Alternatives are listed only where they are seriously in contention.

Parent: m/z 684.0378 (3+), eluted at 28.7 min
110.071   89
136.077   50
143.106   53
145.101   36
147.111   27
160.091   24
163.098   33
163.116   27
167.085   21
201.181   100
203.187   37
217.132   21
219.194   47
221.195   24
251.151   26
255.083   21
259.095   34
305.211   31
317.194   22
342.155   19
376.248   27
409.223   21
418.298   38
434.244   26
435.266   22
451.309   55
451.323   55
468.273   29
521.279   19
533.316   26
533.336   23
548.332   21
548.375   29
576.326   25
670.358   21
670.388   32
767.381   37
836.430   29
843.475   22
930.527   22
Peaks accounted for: [(451.323, "y1"), (843.475, "y5"), (767.381, "b4"), (836.430, "y12-17^2+"), (110.071, "H immonium"), (305.211, "cleaved tag")]
Possible peptides:
#1 [+304.2054]-GFEEVFGHGFSTK[+304.2054] (90%)
PTMs: an iTRAQ 8-plex tag on the N-terminus and an iTRAQ 8-plex tag on K13 | Molecular formula: C81[13C]14H140N22[15N]2O26 | Monoisotopic mass: 2049.0781 Da | Matched intensity: 20% | Bond coverage: 3 of 12 | Protein match: Uncharacterized protein (Ahy_A10g046936, A0A445B100) | Organism: Arachis hypogaea

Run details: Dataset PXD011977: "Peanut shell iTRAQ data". Sample from Arachis hypogaea. Sample conditions: run type: fraction series; material: shell; extract: high-pH reversed-phase peptide fraction; itraq channels: mixed treatment conditions. The protease used was trypsin. The instrument was TripleTOF 5600.